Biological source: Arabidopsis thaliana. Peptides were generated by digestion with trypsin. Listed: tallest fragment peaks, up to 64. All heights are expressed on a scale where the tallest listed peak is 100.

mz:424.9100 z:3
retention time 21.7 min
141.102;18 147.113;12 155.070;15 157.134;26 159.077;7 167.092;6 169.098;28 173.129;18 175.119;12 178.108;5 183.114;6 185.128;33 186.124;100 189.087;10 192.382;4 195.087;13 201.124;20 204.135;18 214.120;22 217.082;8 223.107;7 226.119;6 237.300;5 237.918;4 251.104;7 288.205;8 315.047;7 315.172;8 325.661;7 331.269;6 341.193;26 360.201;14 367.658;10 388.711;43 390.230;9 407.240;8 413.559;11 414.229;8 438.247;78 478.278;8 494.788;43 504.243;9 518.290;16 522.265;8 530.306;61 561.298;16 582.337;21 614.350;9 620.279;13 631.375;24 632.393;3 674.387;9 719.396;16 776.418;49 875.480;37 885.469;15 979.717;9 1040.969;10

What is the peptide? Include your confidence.
NVALVGHLQHGK
Estimated probability: 0.99
Other candidates: none

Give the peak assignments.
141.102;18 [?] 147.113;12 [y1] 155.070;15 [?] 157.134;26 [internal AL-CO] 159.077;7 [?] 167.092;6 [internal GH-CO] 169.098;28 [?] 173.129;18 [?] 175.119;12 [?] 178.108;5 [?] 183.114;6 [?] 185.128;33 [internal AL] 186.124;100 [a2] 189.087;10 [?] 192.382;4 [?] 195.087;13 [internal GH] 201.124;20 [?] 204.135;18 [y2] 214.120;22 [b2] 217.082;8 [?] 223.107;7 [?] 226.119;6 [?] 237.300;5 [?] 237.918;4 [?] 251.104;7 [?] 288.205;8 [?] 315.047;7 [?] 315.172;8 [?] 325.661;7 [?] 331.269;6 [?] 341.193;26 [y3] 360.201;14 [y6^2] 367.658;10 [?] 388.711;43 [y7^2] 390.230;9 [?] 407.240;8 [internal LVGH] 413.559;11 [?] 414.229;8 [?] 438.247;78 [y8^2] 478.278;8 [?] 494.788;43 [y9^2] 504.243;9 [?] 518.290;16 [?] 522.265;8 [?] 530.306;61 [y10^2] 561.298;16 [?] 582.337;21 [y5] 614.350;9 [?] 620.279;13 [?] 631.375;24 [?] 632.393;3 [?] 674.387;9 [?] 719.396;16 [y6] 776.418;49 [y7] 875.480;37 [y8] 885.469;15 [?] 979.717;9 [?] 1040.969;10 [?]

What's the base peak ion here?
The ion a2 gives the peak at m/z 186.124; it corresponds to the first 2 residues (NV), charge 1+, minus CO.

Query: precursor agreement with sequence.
The computed m/z is 424.9106; the error is therefore -1.3 ppm.